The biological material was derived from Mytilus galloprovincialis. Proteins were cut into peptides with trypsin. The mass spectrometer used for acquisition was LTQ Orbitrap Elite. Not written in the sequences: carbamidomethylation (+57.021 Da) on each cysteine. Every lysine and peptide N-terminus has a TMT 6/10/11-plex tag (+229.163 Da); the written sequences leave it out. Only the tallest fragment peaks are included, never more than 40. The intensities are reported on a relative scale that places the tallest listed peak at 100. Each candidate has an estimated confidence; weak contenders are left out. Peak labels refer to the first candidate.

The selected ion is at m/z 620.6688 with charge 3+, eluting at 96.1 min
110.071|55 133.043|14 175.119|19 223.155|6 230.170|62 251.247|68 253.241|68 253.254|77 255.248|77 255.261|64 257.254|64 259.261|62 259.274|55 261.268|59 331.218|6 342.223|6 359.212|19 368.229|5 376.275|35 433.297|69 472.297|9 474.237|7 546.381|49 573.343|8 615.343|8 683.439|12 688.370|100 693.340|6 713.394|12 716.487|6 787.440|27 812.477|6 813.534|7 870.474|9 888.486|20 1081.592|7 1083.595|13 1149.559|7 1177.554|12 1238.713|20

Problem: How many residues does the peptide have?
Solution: 12 residues.

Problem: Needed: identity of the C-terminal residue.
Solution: K, lysine.

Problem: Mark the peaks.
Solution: y1 376.28 | y2 433.30 | y3 546.38 | y4 683.44 | y4^2 342.22 | y5 812.48 | b1 359.21 | b2 472.30 | b3 573.34 | b4 688.37 | b5 787.44 | b6 888.49 | b8 1177.55 | b6-H2O 870.47 | a1 331.22 | a8 1149.56 | imm H 110.07 | imm C(cam) 133.04 | whole tag 230.17

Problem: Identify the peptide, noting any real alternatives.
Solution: EITDVTCEHLGK
Probability correct: 99%
Next best: none

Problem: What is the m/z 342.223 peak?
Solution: The peak at m/z 342.223 belongs to y4^2, i.e. the last 4 residues (HLGK), charge 2+.

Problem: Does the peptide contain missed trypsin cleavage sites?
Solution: Zero.

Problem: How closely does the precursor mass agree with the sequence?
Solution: Computed m/z 620.6694, giving -1.0 ppm error.

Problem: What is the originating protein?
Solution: F-box/LRR-repeat protein 2 (MGAL_10B074018, A0A8B6FUZ3), residues 134 to 145.